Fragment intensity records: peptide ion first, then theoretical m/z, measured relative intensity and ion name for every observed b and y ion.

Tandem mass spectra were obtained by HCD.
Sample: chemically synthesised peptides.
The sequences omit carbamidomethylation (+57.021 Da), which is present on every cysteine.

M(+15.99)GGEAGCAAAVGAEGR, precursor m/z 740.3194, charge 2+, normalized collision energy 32
175.12  0.041 = y(1)
205.06  0.366 = b(2)
232.14  0.194 = y(2)
262.09  0.148 = b(3)
361.18  0.086 = y(3)
391.13  0.236 = b(4)
432.22  0.068 = y(4)
462.17  0.117 = b(5)
481.23  0.011 = y(10)++
489.24  0.681 = y(5)
519.19  0.028 = b(6)
588.31  0.347 = y(6)
659.35  0.441 = y(7)
679.22  0.026 = b(7)
730.38  0.474 = y(8)
750.25  0.035 = b(8)
801.42  0.495 = y(9)
821.29  0.031 = b(9)
892.33  0.033 = b(10)
961.45  0.333 = y(10)
991.40  0.018 = b(11)
1018.47  1.000 = y(11)
1089.51  0.597 = y(12)
1218.55  0.120 = y(13)
1275.57  0.096 = y(14)
1332.60  0.073 = y(15)

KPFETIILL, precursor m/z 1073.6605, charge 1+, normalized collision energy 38
226.15  0.761 = b(2)
373.22  0.684 = b(3)
502.27  0.496 = b(4)
603.31  0.769 = b(5)
716.40  1.000 = b(6)
829.48  0.423 = b(7)

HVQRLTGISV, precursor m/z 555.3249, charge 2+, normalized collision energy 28
118.09  0.065 = y(1)
205.12  0.484 = y(2)
237.13  0.576 = b(2)
317.69  0.008 = b(5)++
318.20  0.013 = y(3)
365.19  0.021 = b(3)
368.22  0.129 = b(6)++
375.22  0.013 = y(4)
396.73  0.332 = b(7)++
453.27  0.913 = b(8)++
476.27  0.024 = y(5)
496.79  0.875 = b(9)++
521.29  0.031 = b(4)
634.38  0.072 = b(5)
735.43  0.081 = b(6)
745.46  0.078 = y(7)
792.45  0.211 = b(7)
873.52  1.000 = y(8)
905.53  0.472 = b(8)
972.58  0.516 = y(9)
992.56  0.064 = b(9)

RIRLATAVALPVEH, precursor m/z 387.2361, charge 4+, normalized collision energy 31
156.08  0.400 = y(1)
213.65  0.004 = b(3)++
241.12  0.262 = y(4)++
285.12  0.160 = y(2)
297.67  0.004 = y(5)++
356.23  0.039 = b(6)++
384.19  0.096 = y(3)
391.75  0.333 = b(7)++
441.29  0.706 = b(8)++
476.81  1.000 = b(9)++
481.24  0.362 = y(4)
533.35  0.050 = b(10)++
594.32  0.009 = y(5)
665.36  0.005 = y(6)
782.50  0.027 = b(7)
881.57  0.023 = b(8)
952.61  0.014 = b(9)

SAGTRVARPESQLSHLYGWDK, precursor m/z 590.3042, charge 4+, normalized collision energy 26
147.11  0.356 = y(1)
159.08  0.116 = b(2)
216.10  0.146 = b(3)
262.14  0.130 = y(2)
391.20  0.067 = y(6)++
400.23  0.151 = b(8)++
448.22  0.058 = y(3)
459.73  0.188 = y(7)++
473.25  0.027 = b(5)
480.92  0.037 = b(14)+++
503.24  0.041 = y(8)++
505.24  0.292 = y(4)
513.28  0.063 = b(10)++
526.61  0.917 = b(15)+++
564.30  0.601 = b(16)+++
618.66  0.174 = b(17)+++
620.82  0.229 = b(12)++
629.32  0.039 = y(16)+++
637.67  0.209 = b(18)+++
643.35  0.082 = b(7)
668.30  0.821 = y(5)
677.37  0.248 = b(13)++
699.69  0.102 = b(19)+++
720.88  0.952 = b(14)++
738.03  1.000 = b(20)+++
780.38  0.104 = y(13)++
781.39  0.512 = y(6)
789.41  0.699 = b(15)++
845.95  0.106 = b(16)++
918.45  0.110 = y(7)
927.48  0.035 = b(17)++
956.00  0.055 = b(18)++
1005.48  0.053 = y(8)